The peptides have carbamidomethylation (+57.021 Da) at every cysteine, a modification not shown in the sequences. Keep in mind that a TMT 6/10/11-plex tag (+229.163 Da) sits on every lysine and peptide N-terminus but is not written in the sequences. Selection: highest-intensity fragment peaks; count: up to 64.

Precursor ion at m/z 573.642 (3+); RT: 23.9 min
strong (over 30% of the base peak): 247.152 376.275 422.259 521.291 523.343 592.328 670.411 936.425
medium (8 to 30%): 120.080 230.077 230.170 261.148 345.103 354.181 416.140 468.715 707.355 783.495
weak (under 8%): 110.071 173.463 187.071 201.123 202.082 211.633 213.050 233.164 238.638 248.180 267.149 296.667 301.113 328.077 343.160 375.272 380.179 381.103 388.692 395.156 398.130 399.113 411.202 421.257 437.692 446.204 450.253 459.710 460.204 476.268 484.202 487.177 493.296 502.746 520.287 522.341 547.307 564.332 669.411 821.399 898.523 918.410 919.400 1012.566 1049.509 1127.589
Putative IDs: no reliable match
Observed mass: 1717.904 Da

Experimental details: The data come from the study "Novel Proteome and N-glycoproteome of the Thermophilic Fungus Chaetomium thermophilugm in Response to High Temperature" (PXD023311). In terms of species, the sample is from Thermochaetoides thermophila. Digestion enzyme: trypsin. Spectra were acquired by HCD fragmentation; the instrument was Q Exactive Plus.